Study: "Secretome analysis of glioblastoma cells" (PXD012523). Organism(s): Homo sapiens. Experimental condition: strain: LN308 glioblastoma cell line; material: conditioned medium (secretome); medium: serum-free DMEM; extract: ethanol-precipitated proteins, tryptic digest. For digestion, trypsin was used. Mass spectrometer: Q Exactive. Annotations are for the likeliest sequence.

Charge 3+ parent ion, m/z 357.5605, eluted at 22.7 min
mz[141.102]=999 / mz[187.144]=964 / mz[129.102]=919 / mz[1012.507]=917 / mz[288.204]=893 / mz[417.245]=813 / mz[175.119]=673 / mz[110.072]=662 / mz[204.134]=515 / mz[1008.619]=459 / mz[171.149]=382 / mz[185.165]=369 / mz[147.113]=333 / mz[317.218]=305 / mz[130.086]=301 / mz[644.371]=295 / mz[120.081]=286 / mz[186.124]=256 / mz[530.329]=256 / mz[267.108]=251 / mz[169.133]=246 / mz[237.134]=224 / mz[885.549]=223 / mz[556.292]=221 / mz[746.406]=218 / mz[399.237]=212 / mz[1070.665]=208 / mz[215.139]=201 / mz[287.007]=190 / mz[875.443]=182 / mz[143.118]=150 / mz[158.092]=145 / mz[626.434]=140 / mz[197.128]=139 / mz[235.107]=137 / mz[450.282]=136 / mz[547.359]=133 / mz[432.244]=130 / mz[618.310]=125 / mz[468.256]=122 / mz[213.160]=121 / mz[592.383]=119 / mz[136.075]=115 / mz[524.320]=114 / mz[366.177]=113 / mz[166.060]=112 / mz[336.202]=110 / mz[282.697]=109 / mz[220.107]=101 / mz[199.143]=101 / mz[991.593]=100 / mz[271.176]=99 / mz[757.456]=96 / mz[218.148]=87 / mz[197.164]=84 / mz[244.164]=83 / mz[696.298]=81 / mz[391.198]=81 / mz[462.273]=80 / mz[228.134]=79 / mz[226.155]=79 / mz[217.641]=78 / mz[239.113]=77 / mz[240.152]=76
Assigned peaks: 175.119 y(1) | 288.204 y(2) | 417.245 y(3) | 530.329 y(4) | 644.371 y(5) | 757.456 y(6) | 885.549 y(7) | 186.124 b(1) | 271.176 b(4)²⁺ | 158.092 y(1)-NH3 | 399.237 y(3)-H2O | 524.320 b(4)-NH3 | 1070.665 parent
Candidate: (cam)-KKINLELR - low, 40%; else K(cam)KINLELR - low, 40%; else KK(cam)INLELR - very low, 10%
The doubt is over which residue is modified.
Protein: Acidic leucine-rich nuclear phosphoprotein 32 family member E (ANP32E, Q9BTT0)
Organism: Homo sapiens
Observed mass: 1069.660 Da